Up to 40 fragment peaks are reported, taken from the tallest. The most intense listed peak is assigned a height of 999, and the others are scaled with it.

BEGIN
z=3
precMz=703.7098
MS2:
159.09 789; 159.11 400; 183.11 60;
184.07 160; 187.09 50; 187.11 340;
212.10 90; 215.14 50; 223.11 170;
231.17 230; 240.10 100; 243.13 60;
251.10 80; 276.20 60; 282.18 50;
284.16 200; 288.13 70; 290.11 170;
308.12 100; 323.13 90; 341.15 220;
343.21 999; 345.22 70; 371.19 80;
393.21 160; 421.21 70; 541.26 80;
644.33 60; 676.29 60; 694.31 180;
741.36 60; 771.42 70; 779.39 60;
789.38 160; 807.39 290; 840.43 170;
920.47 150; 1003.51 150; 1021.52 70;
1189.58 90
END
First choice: YSGLASDLLTWIEQTISVL 0.90
Modified residues: none
Chemical formula: C97H153N21O31
Theoretical neutral mass: 2108.1041 Da
Error: +1.6 ppm
Share of listed intensity explained: 62%
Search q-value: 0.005
Protein match: Spectrin beta chain, erythrocytic (Sptb, P15508)
Residues: 307-325
Species: Mus musculus
Specificity: one end was not made by the enzyme
Fragment matches: 231.17 is y(2), 251.10 is b(2), 308.12 is b(3), 421.21 is b(4), 694.31 is b(7), 807.39 is b(8), 920.47 is b(9), 1021.52 is b(10), 771.42 is y(7)-H2O, 290.11 is b(3)-H2O, 676.29 is b(7)-H2O, 789.38 is b(8)-H2O, 1003.51 is b(10)-H2O, 1189.58 is b(11)-H2O, 223.11 is a(2), 393.21 is a(4), 779.39 is a(8), 159.11 is internal SV-CO, 187.11 is internal SV, 215.14 is internal LT, 243.13 is internal IE, 288.13 is internal TW, 371.19 is internal IEQ, 159.09 is imm W

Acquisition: Species of origin: Mus musculus. Sample conditions: material: brain. The digesting enzyme was trypsin. The experiment used Q Exactive as its mass spectrometer.